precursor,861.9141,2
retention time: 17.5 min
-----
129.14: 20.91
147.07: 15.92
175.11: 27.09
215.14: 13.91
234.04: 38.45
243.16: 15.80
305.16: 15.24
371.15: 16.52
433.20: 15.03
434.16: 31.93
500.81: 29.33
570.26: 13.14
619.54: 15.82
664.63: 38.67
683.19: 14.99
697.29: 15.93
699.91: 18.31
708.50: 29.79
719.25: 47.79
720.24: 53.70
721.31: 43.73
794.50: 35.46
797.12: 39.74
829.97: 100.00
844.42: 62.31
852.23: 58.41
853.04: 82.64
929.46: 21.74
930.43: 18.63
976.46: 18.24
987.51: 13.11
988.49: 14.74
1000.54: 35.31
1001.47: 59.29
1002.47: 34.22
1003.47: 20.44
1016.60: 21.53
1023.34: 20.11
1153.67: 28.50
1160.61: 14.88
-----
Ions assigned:
| m/z | ion |
|---|---|
| 147.07 | y1 +K |
| 234.04 | y2 +S |
| 305.16 | y3 +A |
| 434.16 | y4 +E |
| 1153.67 | y10 |
| 243.16 | b2 +LE |
| 371.15 | b3 +Q |
| 570.26 | b5 +QA |
| 683.19 | b6 +L |
| 129.14 | y1-H2O |
| 1023.34 | y9-NH3 |
| 215.14 | a2 |
| 853.04 | prec-H2O++ |
Putative peptide: LEQQALM(ox)KESDEASK
How sure: 0.99
Elemental formula: C70H119N19O29S | Error: -0.3 ppm | Backbone bonds with an ion: 8 of 14 | Measured neutral mass: 1721.814 Da | Order not shown by the fragments: L1-E2, Q4-A5, M7-D11

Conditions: The digest was prepared with trypsin. Note that the data were acquired on Orbitrap Fusion with HCD fragmentation. The fragment scans are low resolution (about ±0.5 m/z).